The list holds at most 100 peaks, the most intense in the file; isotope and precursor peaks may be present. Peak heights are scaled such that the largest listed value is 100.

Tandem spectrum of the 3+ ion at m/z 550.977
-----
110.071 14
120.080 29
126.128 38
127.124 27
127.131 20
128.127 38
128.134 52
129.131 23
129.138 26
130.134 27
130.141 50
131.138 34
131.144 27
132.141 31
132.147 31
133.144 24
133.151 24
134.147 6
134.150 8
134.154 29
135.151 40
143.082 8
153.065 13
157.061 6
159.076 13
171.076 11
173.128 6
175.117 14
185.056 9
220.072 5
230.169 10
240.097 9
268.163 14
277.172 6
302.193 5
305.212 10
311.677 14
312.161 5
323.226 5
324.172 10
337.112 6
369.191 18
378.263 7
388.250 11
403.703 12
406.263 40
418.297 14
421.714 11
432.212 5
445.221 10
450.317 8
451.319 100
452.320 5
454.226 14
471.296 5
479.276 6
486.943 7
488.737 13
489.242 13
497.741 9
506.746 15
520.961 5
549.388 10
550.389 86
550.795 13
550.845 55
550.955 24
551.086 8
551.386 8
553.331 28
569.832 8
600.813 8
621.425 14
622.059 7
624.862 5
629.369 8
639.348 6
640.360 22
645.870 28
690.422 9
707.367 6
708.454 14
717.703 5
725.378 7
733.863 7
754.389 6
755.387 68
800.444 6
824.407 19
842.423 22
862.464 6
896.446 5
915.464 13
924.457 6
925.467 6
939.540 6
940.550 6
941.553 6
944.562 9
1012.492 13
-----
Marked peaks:
451.319	y1 +K(tmtpro)
621.425	y3 +AV
708.454	y4 +S
406.263	b1 +(tmtpro)-T
553.331	b2 +F
640.360	b3 +S
755.387	b4 +D
842.423	b5 +S
824.407	b5-H2O
925.467	b6-H2O
1012.492	b7-H2O
378.263	a1
120.080	immonium F
305.212	tag ion
126.128	reporter
127.124	reporter
127.131	reporter
128.127	reporter
128.134	reporter
129.131	reporter
129.138	reporter
130.134	reporter
130.141	reporter
131.138	reporter
131.144	reporter
132.141	reporter
132.147	reporter
133.144	reporter
133.151	reporter
134.147	reporter
134.150	reporter
134.154	reporter
135.151	reporter
452.320	y1+i
Peptide matches:
1. (tmtpro)-TFSDSTSAVK(tmtpro), secure, 99%
Modified residues: a TMTpro tag on the N-terminus and a TMTpro tag on K10 | Theoretical neutral mass: 1649.9121 Da | Explained intensity: 56% | Organism: Homo sapiens | Neutral mass: 1649.909 Da | Peptide ends: one end was not made by the enzyme | Residues whose order the peaks leave open: A8-V9

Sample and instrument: organism=Homo sapiens. The sample: run type: fraction series; material: spinal cord tissue; extract: high-pH reversed-phase peptide fraction; fraction: 87. The protease used was trypsin. Spectra were acquired by HCD fragmentation; the instrument was Orbitrap Astral.